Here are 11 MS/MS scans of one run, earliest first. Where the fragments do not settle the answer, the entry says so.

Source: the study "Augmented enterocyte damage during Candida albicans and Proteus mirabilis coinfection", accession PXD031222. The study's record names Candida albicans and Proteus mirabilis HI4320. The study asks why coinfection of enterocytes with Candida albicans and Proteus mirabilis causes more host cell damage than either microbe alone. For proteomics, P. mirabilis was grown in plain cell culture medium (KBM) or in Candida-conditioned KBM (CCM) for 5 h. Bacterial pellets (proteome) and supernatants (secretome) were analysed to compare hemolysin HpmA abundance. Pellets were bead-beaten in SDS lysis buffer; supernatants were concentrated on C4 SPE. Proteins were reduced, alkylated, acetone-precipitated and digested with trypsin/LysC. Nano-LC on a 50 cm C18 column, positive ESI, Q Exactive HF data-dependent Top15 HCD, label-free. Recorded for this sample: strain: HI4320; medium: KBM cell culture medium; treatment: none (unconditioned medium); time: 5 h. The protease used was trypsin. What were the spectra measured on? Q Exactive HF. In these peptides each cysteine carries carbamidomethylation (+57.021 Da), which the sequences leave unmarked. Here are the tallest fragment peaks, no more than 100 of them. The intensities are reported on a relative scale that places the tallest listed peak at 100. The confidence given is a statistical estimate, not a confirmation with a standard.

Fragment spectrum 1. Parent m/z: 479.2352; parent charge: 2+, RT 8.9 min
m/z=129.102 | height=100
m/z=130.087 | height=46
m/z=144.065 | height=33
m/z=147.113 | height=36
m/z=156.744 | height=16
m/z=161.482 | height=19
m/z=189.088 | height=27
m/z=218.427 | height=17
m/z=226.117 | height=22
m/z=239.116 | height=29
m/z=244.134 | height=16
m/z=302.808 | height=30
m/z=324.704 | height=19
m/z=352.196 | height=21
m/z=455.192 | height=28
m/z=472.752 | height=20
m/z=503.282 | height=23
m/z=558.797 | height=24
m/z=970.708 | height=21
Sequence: DTTHLENK
Assignment confidence: fairly confident
Share of listed intensity explained: 51%
Bond coverage: 2 of 7
Fragment assignments: y1-H2O (129.102), y1-NH3 (130.087), y1 (147.113), b4 (455.192), a2 (189.088), y4 (503.282), THL internal (352.196)

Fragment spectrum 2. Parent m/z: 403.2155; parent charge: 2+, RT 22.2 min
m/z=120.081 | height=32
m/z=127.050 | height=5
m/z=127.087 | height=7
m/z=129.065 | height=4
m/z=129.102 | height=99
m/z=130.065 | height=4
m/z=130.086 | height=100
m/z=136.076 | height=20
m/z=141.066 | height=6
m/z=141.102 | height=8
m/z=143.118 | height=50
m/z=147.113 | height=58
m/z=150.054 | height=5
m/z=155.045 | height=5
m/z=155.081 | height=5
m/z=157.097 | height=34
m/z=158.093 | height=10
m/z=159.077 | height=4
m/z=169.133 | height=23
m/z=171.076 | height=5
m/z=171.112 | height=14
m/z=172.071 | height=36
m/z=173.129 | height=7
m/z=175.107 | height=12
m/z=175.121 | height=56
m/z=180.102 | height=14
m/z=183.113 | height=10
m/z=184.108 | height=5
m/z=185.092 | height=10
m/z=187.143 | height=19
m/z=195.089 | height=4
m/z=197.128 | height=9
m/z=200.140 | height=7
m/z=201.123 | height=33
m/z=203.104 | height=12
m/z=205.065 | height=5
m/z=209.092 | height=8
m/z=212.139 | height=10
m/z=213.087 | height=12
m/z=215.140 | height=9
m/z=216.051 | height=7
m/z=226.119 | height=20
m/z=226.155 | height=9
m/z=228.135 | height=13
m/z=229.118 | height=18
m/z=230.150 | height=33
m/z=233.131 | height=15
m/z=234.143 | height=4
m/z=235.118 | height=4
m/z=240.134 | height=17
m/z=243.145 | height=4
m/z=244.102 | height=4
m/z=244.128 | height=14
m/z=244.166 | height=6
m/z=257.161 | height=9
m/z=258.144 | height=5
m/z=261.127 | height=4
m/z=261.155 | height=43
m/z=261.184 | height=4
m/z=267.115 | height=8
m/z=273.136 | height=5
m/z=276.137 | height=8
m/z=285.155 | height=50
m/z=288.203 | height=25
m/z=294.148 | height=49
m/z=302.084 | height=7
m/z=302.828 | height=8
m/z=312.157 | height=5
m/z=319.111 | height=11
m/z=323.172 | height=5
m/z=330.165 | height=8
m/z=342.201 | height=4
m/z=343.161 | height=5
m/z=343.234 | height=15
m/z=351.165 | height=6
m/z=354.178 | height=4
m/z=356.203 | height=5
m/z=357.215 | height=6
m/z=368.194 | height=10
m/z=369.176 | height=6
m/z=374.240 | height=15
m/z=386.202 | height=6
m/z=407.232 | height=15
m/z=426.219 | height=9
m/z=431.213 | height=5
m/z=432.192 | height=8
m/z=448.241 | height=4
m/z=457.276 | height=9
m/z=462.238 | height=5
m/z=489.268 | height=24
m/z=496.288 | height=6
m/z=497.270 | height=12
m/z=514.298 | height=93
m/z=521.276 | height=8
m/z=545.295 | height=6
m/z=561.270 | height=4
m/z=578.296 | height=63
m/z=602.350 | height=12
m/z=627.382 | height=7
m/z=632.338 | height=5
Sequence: GGLGNLM[Oxidation]K
Assignment confidence: confident
Share of listed intensity explained: 41%
Bond coverage: 5 of 7
Fragment assignments: y1-NH3 (130.086), y1-H2O (129.102), y5-CH4SO (514.298), y5 (578.296), y1 (147.113), b4 (285.155), y2 (294.148), y2-CH4SO (230.150), y3 (407.232), y3-CH4SO (343.234), b3 (228.135), y4-CH4SO (457.276), a4 (257.161), y2-H2O (276.137), GNLM[Oxidation] internal (432.192), y4 (521.276), a3 (200.140), y6-CH4SO (627.382), y5-NH3 (561.270)
Another precursor seems to contribute: TTIDINK, 2+, precursor 402.73. Ions: b2 (203.104), y2 (261.155), y3 (374.240), b4 (431.213), y4 (489.268), y5 (602.350)

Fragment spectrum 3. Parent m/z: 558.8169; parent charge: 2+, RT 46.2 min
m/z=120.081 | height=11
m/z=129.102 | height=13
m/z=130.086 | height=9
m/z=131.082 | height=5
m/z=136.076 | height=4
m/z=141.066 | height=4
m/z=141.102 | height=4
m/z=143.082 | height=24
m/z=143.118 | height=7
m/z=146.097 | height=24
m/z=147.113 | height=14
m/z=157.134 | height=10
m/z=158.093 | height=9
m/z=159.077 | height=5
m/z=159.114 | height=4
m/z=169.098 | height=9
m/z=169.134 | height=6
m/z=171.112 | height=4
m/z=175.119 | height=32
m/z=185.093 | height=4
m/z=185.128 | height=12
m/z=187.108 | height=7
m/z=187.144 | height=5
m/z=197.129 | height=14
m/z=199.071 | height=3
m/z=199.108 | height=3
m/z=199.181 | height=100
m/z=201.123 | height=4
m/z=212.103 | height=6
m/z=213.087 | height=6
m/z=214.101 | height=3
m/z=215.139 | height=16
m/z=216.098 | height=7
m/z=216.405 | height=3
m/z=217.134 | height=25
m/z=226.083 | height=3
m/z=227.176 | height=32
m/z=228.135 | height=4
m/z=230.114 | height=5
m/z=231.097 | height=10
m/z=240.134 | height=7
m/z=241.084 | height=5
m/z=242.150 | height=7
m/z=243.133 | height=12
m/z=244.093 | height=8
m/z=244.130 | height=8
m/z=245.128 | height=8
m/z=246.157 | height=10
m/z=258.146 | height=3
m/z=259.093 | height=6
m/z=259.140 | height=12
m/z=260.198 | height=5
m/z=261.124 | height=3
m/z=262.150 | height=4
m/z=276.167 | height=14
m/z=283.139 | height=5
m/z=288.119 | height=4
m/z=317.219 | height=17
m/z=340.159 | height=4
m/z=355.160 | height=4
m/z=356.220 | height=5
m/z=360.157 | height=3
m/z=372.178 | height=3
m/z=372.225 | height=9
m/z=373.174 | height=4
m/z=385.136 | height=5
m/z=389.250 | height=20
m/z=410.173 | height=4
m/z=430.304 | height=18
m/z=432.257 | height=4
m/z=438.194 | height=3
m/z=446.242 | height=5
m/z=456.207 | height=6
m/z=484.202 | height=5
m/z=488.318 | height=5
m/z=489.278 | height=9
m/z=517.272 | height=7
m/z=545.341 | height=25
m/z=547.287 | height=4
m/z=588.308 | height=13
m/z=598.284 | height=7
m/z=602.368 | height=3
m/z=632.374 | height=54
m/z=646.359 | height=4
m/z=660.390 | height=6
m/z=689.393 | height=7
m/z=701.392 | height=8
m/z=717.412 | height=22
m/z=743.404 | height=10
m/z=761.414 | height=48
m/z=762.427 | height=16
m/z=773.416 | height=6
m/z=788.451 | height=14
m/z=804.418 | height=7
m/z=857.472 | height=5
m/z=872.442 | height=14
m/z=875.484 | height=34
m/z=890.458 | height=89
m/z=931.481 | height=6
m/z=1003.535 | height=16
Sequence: LLEESGVITR
Assignment confidence: confident
Share of listed intensity explained: 50%
Bond coverage: 9 of 9
Fragment assignments: a2 (199.181), y8 (890.458), y6 (632.374), y7 (761.414), b2 (227.176), y1 (175.119), y5 (545.341), y3 (389.250), y9 (1003.535), IT internal (215.139), y2 (276.167), y8-H2O (872.442), IT-H2O internal (197.129), LE internal (243.133), y2-NH3 (259.140), EE-CO internal (231.097), y7-H2O (743.404), y3-NH3 (372.225), y1-NH3 (158.093), SGV internal (244.130), EE internal (259.093), b3 (356.220), IT-CO internal (187.144), EE-H2O internal (241.084), y4 (488.318), ESGV internal (373.174), LEE internal (372.178)
Another precursor seems to contribute: AAVSAGTELGLK, 2+, precursor 558.82. Ions: b2 (143.082), y1 (147.113), b3 (242.150), y2 (260.198), y3 (317.219), y4 (430.304), y6 (660.390), y7 (717.412), y8 (788.451), y9 (875.484)

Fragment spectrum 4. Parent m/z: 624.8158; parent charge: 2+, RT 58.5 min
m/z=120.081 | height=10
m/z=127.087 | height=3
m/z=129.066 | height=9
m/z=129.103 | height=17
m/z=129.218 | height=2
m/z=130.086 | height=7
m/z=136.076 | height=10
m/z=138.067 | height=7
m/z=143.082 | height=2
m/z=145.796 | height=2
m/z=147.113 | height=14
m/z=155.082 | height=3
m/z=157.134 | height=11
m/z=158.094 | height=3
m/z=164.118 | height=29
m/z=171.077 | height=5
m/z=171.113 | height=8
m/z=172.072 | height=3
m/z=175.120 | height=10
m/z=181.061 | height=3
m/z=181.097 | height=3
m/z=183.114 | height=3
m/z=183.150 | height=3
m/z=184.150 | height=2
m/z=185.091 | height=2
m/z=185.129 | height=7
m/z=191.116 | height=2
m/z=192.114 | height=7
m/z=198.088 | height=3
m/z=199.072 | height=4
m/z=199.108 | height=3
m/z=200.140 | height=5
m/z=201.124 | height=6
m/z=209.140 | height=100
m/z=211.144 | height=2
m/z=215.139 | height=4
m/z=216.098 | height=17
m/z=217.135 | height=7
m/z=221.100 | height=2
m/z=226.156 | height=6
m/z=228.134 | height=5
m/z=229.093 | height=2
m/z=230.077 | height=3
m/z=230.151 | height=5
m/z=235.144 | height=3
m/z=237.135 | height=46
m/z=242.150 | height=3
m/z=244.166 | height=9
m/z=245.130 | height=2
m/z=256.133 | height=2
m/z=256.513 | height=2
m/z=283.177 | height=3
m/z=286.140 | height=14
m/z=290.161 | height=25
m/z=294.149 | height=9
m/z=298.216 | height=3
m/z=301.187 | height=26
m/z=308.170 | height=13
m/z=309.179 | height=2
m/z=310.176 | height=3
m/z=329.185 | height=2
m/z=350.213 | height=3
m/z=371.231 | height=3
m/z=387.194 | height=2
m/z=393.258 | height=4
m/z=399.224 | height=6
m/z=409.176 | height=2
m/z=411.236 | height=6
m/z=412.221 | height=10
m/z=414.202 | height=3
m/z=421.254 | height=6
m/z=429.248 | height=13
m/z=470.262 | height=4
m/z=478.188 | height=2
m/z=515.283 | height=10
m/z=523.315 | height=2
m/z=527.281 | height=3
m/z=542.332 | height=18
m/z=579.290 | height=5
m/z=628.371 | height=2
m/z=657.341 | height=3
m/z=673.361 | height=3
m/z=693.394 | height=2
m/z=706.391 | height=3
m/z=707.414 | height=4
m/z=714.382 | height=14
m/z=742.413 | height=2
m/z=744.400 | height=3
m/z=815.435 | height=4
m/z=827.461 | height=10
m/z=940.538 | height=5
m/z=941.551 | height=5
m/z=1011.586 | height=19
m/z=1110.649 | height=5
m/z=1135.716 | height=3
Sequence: TNLNNLGLDM[Oxidation]K
Assignment confidence: fairly confident
Share of listed intensity explained: 18%
Bond coverage: 6 of 10
Fragment assignments: a3 (301.187), b2 (216.098), y1-H2O (129.103), y1 (147.113), y5-CH4SO (515.283), y2 (294.149), y1-NH3 (130.086), y5 (579.290), y2-CH4SO (230.151), b2-NH3 (199.072), b2-H2O (198.088), y3 (409.176), y7-CH4SO (742.413), b3 (329.185), y6-CH4SO (628.371)
Another precursor seems to contribute: HVAILGDLQGPK, 2+, precursor 624.36. Ions: b2 (237.135), y2 (244.166), b3 (308.170), b4 (421.254), y4 (429.248), y5 (542.332), b7 (706.391), y7 (714.382), y8 (827.461), y10 (1011.586), y11 (1110.649)

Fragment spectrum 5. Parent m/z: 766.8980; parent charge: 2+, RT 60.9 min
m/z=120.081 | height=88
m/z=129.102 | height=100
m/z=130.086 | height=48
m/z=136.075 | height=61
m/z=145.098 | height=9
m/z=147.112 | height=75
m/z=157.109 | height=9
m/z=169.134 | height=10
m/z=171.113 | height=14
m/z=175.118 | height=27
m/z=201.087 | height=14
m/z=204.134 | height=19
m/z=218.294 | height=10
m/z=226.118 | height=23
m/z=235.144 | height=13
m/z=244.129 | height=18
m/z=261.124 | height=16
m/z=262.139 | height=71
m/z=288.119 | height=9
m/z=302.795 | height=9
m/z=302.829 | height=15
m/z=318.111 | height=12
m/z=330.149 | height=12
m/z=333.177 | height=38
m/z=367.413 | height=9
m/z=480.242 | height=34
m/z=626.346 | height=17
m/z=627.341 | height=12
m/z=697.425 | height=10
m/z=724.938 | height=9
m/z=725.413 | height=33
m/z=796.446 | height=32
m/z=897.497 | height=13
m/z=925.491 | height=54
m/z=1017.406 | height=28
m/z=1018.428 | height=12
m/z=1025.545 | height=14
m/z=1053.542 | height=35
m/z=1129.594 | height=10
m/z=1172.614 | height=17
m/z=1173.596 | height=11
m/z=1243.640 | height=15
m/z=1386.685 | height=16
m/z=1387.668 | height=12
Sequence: RPLMGAVAEQFADK
Assignment confidence: confident
Share of listed intensity explained: 63%
Bond coverage: 8 of 13
Fragment assignments: y1-H2O (129.102), imm(F) (120.081), y1 (147.112), y2 (262.139), b9 (925.491), y1-NH3 (130.086), y3 (333.177), b10 (1053.542), y4 (480.242), b7 (725.413), b8 (796.446), y2-H2O (244.129), b6 (626.346), b13 (1386.685), AV internal (171.113), AE internal (201.087), a9 (897.497)

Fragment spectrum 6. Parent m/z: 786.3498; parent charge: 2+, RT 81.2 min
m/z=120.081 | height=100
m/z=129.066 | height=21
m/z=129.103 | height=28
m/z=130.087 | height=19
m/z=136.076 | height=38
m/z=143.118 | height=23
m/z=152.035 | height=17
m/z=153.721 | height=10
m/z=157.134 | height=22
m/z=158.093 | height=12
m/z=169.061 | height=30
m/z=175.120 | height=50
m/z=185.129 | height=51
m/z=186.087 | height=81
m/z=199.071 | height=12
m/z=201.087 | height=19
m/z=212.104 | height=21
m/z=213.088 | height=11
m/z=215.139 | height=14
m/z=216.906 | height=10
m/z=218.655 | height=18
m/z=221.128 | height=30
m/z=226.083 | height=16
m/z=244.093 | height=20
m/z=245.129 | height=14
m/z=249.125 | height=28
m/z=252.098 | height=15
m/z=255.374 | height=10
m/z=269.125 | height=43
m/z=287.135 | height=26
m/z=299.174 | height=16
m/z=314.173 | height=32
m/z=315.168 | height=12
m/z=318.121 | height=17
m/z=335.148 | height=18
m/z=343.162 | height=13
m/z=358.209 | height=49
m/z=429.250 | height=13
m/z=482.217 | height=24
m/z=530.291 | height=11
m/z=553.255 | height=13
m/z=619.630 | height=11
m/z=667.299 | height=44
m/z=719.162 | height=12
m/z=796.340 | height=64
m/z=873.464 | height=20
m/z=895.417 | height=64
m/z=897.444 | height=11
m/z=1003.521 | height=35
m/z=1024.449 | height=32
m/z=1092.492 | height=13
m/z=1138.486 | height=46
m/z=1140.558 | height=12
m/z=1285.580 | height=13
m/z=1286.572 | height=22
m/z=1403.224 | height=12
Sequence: GQTFNEVENAFCR
Assignment confidence: confident
Share of listed intensity explained: 55%
Bond coverage: 11 of 12
Fragment assignments: imm(F) (120.081), b2 (186.087), y7 (895.417), y6 (796.340), y1 (175.120), y9 (1138.486), y5 (667.299), b3-H2O (269.125), y8 (1024.449), b2-NH3 (169.061), TF-CO internal (221.128), TF internal (249.125), b3 (287.135), y3 (482.217), NE internal (244.093), y2 (335.148), y2-NH3 (318.121), NE-H2O internal (226.083), NEV internal (343.162), y4 (553.255), y10 (1285.580), a2 (158.093)

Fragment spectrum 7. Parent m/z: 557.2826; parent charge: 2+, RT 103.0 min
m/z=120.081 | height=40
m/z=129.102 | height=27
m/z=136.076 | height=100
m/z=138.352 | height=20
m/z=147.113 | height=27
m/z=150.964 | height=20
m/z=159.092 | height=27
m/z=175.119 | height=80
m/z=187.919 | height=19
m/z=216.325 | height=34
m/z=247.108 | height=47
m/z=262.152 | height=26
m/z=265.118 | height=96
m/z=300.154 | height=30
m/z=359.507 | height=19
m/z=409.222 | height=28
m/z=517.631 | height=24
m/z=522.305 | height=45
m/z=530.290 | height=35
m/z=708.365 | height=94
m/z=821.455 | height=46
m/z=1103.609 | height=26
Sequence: EYLGELFSR
Assignment confidence: confident
Share of listed intensity explained: 64%
Bond coverage: 6 of 8
Fragment assignments: imm(Y) (136.076), a2 (265.118), y6 (708.365), y1 (175.119), y7 (821.455), y4 (522.305), imm(F) (120.081), LGE internal (300.154), y3 (409.222), y2 (262.152)

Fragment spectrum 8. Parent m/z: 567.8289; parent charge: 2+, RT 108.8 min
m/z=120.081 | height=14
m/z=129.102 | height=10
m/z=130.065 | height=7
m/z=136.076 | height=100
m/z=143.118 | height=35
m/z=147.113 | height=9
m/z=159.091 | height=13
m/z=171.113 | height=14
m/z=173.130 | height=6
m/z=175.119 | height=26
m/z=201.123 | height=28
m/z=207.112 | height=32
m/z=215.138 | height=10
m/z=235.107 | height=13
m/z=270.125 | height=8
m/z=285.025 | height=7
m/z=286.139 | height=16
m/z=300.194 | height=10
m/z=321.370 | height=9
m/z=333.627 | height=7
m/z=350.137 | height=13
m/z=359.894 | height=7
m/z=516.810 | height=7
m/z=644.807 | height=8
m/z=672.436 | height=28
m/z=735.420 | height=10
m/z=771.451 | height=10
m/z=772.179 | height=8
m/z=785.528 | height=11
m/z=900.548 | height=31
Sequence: YADISVLVVR
Assignment confidence: fairly confident
Share of listed intensity explained: 59%
Bond coverage: 4 of 9
Fragment assignments: imm(Y) (136.076), a2 (207.112), y8 (900.548), IS internal (201.123), y6 (672.436), y1 (175.119), b2 (235.107), b3 (350.137), y7 (785.528), ISV internal (300.194), IS-CO internal (173.130)

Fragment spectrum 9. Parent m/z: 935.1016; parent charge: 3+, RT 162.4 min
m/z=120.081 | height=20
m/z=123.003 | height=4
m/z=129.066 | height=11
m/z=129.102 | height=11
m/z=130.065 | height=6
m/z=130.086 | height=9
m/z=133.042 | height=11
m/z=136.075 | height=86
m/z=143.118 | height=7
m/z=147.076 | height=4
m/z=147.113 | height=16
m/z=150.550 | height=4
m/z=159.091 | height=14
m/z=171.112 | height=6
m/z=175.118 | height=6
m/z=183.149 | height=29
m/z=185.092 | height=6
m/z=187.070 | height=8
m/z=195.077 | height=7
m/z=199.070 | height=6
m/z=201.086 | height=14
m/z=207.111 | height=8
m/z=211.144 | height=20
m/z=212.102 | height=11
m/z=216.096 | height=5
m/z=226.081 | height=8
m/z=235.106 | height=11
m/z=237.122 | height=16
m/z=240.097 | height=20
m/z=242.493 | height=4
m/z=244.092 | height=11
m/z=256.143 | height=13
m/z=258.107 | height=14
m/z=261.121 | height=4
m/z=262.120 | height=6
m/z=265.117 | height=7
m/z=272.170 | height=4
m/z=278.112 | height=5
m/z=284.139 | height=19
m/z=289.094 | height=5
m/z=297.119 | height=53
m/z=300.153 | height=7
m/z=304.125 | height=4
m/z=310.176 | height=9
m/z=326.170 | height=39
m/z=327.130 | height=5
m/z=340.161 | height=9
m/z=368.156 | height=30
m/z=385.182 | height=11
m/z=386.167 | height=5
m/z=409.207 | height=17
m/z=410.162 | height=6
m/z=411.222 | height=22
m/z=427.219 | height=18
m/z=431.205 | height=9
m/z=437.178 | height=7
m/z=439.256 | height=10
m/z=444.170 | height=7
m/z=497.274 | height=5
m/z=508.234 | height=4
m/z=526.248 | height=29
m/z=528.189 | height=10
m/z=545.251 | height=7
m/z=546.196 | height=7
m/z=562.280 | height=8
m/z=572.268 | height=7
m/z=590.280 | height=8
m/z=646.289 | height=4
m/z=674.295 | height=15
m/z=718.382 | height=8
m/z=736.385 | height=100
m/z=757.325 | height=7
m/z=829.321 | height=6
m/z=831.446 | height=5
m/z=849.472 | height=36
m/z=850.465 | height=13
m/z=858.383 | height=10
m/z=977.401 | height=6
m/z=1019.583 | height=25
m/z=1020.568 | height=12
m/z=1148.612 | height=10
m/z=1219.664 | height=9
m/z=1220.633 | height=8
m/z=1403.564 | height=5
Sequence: EQGACPWFNETTYAEGILPIDTYK
Assignment confidence: confident
Share of listed intensity explained: 82%
Bond coverage: 13 of 23
Fragment assignments: y6 (736.385), imm(Y) (136.075), b3-H2O (297.119), PID internal (326.170), y7 (849.472), b4-H2O (368.156), y4 (526.248), LP-CO internal (183.149), y9 (1019.583), y3 (411.222), LP internal (211.144), imm(F) (120.081), b2-H2O (240.097), PW internal (284.139), PIDT internal (427.219), TY-CO internal (237.122), y1 (147.113), PWFNE internal (674.295), b2 (258.107), AE internal (201.086), imm(W) (159.091), PW-CO internal (256.143), YA internal (235.106), imm(C(cam)) (133.042), GA internal (129.066), NE internal (244.092), y1-H2O (129.102), y10 (1148.612), LPID internal (439.256), b5-H2O (528.189), y2 (310.176), y1-NH3 (130.086), PWF internal (431.205), y11 (1219.664), NE-H2O internal (226.081), y6-H2O (718.382), EG internal (187.070), YA-CO internal (207.111), PIDTY internal (590.280), PWFN internal (545.251), EGI internal (300.153), GI-CO internal (143.118), CPW internal (444.170), b5 (546.196), TY internal (265.117), b7 (829.321), FN internal (262.120), GI internal (171.112), NE-CO internal (216.096), GAC internal (289.094), y7-H2O (831.446), b4 (386.167), b12-H2O (1403.564), y2-NH3++ (147.076), y4-H2O (508.234)

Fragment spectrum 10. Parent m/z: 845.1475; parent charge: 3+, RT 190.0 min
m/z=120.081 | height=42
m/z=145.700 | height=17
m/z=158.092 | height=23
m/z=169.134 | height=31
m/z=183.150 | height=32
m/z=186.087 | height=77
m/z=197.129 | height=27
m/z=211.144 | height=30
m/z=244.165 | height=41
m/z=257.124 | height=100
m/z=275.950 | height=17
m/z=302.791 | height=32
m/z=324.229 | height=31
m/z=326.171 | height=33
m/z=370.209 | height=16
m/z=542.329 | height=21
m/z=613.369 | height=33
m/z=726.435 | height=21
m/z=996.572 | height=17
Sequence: NAALPILFAAILAEEPVELTNVPK
Assignment confidence: tentative
Fragment assignments: b3 (257.124), b2 (186.087), imm(F) (120.081), y2 (244.165), PILFAA internal (613.369), EPV internal (326.171), LP-CO internal (183.150), PV-CO internal (169.134), LPI internal (324.229), LP internal (211.144), PV internal (197.129), a2 (158.092), y9 (996.572), b4 (370.209)

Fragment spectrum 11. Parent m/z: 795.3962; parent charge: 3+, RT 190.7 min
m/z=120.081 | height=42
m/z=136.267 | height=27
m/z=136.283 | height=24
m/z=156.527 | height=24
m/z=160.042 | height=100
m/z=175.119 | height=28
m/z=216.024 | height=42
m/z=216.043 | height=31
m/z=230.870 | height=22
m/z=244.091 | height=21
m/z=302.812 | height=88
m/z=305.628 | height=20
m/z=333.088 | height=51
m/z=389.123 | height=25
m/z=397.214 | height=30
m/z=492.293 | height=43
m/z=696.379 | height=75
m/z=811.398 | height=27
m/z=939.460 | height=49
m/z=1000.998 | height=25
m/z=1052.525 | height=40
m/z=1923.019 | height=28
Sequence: SGEDIFGDGVLEILQDGFGFLR
Assignment confidence: fairly confident
Share of listed intensity explained: 38%
Bond coverage: 7 of 21
Fragment assignments: y6 (696.379), y8 (939.460), y4 (492.293), imm(F) (120.081), y9 (1052.525), y1 (175.119), y7 (811.398), b4 (389.123)